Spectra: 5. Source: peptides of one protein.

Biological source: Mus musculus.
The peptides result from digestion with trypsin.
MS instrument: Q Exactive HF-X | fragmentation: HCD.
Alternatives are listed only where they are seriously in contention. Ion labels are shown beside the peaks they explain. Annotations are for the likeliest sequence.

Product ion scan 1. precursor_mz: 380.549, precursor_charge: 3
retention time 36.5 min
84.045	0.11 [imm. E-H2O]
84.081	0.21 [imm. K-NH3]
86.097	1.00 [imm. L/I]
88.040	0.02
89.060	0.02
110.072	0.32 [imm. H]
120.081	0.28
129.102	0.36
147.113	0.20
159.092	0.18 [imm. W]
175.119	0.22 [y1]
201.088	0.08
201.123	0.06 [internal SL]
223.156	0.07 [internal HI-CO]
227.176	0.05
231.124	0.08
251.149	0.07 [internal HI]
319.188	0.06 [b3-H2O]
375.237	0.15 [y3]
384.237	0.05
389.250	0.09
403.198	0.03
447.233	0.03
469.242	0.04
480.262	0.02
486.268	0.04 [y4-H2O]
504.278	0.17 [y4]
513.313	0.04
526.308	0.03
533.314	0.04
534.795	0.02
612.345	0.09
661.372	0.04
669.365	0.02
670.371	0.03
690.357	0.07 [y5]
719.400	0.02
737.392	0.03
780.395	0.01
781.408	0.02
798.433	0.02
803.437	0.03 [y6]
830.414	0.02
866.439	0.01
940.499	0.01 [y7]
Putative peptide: AKHIWESLR, probability 0.99

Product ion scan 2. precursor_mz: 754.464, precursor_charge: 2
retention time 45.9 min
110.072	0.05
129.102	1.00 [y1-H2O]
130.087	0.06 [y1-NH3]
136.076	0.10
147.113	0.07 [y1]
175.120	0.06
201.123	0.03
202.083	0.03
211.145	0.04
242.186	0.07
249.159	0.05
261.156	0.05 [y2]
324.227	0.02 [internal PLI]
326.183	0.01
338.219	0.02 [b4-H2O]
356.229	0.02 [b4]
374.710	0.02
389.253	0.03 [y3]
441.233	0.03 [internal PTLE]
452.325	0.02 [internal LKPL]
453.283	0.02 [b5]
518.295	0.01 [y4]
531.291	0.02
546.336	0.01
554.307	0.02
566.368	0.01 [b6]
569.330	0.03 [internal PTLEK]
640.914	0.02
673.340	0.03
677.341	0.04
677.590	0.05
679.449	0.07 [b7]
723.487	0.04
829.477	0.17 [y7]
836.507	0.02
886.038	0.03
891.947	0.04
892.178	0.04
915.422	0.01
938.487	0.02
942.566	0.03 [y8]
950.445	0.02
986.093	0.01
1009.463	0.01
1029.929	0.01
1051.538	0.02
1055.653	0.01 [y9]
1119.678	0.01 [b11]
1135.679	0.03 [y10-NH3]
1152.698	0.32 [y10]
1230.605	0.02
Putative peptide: GGLKPLIPTLEKNK, probability 0.99

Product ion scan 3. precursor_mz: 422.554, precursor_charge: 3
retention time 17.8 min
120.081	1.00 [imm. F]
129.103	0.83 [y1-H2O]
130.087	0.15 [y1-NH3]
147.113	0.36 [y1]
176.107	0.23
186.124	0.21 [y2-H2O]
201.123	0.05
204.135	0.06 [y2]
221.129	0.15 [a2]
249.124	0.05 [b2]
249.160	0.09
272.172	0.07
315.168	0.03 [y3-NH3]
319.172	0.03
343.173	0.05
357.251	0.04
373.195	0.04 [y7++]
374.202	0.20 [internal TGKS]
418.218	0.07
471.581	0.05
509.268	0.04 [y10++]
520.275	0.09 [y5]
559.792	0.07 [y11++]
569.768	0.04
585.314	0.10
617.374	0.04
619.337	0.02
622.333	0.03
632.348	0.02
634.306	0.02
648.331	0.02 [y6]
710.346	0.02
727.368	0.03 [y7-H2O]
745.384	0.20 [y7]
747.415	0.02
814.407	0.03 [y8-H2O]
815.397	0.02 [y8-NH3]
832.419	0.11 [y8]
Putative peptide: FTGKSPQTSQGK, probability 0.99

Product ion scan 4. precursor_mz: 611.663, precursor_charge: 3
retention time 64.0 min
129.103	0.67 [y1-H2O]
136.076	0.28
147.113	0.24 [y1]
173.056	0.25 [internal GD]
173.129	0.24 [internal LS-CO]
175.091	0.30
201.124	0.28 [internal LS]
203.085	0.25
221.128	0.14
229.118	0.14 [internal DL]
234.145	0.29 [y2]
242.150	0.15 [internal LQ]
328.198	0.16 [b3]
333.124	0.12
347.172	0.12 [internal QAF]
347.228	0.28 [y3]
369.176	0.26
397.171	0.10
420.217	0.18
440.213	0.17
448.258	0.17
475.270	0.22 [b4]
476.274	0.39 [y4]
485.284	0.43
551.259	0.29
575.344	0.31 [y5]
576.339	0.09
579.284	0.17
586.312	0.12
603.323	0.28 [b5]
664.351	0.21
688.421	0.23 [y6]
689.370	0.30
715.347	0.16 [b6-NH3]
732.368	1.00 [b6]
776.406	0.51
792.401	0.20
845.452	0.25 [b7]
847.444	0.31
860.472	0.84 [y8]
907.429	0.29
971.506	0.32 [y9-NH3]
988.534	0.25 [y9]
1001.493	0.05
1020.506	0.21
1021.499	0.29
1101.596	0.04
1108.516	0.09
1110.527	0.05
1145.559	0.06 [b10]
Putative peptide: KQAFQELQGDLVELSK, probability 0.99
Further peaks fit a co-eluting peptide: AMLDQLMGTSR (2+), giving b2 203.09, y4 420.22, y5 551.26, y7 792.40, y8 907.43

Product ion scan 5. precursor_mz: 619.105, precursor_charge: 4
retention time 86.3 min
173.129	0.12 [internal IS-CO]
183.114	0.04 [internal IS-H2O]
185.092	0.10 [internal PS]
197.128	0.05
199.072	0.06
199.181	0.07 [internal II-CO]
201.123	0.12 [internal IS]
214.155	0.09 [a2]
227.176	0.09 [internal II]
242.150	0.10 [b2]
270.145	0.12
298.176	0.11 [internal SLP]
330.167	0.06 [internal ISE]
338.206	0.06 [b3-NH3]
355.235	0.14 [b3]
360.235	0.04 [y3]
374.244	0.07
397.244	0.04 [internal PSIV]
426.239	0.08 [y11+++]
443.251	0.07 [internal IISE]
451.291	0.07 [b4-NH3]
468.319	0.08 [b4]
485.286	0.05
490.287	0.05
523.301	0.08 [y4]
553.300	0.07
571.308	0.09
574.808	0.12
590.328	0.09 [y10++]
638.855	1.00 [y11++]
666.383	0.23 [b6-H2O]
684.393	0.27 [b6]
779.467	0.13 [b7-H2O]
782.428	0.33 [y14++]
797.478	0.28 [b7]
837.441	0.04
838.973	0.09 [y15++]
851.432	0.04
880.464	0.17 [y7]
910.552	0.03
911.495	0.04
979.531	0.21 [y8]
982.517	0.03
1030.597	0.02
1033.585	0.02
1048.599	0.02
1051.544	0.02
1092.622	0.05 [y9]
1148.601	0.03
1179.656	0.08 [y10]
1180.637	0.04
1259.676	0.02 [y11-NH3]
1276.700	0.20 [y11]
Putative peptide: QIIISEIISSLPSIVNDKYGRK, probability 0.99

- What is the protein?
  Pumilio homolog 3 (Pum3, Q8BKS9).

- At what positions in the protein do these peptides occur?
  FTGKSPQTSQGK (9-20), AKHIWESLR (137-145), KQAFQELQGDLVELSK (195-210), QIIISEIISSLPSIVNDKYGRK (418-439), GGLKPLIPTLEKNK (619-632).

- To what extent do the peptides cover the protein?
  Coverage = 73/647 residues = 11%.